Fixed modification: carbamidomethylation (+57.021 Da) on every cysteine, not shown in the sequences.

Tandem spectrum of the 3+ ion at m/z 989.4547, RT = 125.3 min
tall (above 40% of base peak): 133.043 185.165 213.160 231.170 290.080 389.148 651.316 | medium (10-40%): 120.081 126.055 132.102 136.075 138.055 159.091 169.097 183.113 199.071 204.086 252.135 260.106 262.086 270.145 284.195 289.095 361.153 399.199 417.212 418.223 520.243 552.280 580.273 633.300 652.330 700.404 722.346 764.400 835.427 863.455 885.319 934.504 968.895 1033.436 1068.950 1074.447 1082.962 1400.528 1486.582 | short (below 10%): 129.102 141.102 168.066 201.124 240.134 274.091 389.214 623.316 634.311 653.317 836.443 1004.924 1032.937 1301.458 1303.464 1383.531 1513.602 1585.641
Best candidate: VLAPATFYAICQQDSCHQEQVCEVI, highly likely, 90%
Modified residues: only the fixed ones
Calculated mass: 2965.3409 Da
Bond coverage: 8 of 24
Protein: von Willebrand factor (VWF, P04275)
Location: 2153-2177
Taxon: Homo sapiens
Observed mass: 2965.342 Da
Cleavage: one end was not made by the enzyme
Peak labels: F immonium 120.08; y1 132.10; C(cam) immonium 133.04; Y immonium 136.08; a2 185.17; b2 213.16; y2 231.17; internal APA 240.13; internal PAT-H2O 252.14; internal PAT 270.15; b3 284.20; internal VCE 389.15; internal PATF 417.21; y4 520.24; internal PATFY 580.27; internal PATFYA 651.32; b7 700.40; b8 863.46; b9 934.50; y12-NH3 1486.58

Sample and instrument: Material from Homo sapiens was analysed. The sample: material: L-PRF conditioned medium; extract: conditioned medium, 3 kDa ultrafiltration. Enzyme used for proteolysis: trypsin. Mass spectrometer LTQ Orbitrap Elite, fragmentation HCD.